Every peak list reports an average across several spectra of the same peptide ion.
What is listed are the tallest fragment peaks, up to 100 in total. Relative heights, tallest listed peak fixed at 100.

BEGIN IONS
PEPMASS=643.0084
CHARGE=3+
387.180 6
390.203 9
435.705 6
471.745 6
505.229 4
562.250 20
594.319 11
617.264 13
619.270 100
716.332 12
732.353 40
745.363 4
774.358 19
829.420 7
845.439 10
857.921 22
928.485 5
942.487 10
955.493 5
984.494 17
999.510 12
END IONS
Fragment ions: y4 at 390.203, y10^2 at 471.745, y5 at 505.229, y6 at 562.250, PPVYC[Carbamidomethyl] internal at 617.264, y7 at 619.270, PPVYC[Carbamidomethyl]V internal at 716.332, y8 at 732.353, b7 at 829.420, y9 at 845.439, y17^2 at 857.921, b8 at 928.485, y10 at 942.487, y11 at 999.510
Peptide candidates:
  VLPPVYC[Carbamidomethyl]VGPLIGGDGGTR | secure, 99%
Modifications: carbamidomethylation on C7
Formula: C86H139N23O25S
Monoisotopic mass: 1926.0033 Da

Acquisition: Sample from Zea mays. Precursor fragmentation: CID.